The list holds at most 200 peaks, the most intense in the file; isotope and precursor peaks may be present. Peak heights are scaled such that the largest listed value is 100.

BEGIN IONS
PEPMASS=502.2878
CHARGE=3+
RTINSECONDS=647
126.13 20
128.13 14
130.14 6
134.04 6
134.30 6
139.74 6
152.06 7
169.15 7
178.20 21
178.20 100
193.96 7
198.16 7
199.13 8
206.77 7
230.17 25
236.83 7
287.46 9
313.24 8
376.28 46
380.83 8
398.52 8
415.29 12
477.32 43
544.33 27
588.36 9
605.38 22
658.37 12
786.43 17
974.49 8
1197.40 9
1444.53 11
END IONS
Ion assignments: 376.28 (y(1) +K[TMT6plex]); 477.32 (y(2) +T); 605.38 (y(3) +Q); 415.29 (b(2) +K[TMT6plex]G); 544.33 (b(3) +E); 658.37 (b(5) +GG); 786.43 (b(6) +Q); 588.36 (y(3)-NH3); 230.17 (intact tag); 126.13 (reporter); 128.13 (reporter); 130.14 (reporter)
First choice: K[TMT6plex]GEGGQNQTK[TMT6plex] (good)
PTMs: a TMT 6/10/11-plex tag on K1 and a TMT 6/10/11-plex tag on K10
Chemical formula: C57[13C]8H111N17[15N]2O21
Calculated monoisotopic mass: 1503.8411 Da
Explained intensity: 50%
Cleavages seen: 7 of 9
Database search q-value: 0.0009
Source protein: Ribosome-binding protein 1 (Rrbp1, Q99PL5)
Taxon: Mus musculus
Order not fixed by the main ion series: K1-G2

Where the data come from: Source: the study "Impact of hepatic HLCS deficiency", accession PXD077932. Sample origin: Mus musculus. Cleaved with trypsin. Spectra were recorded on Orbitrap Fusion Lumos using HCD fragmentation.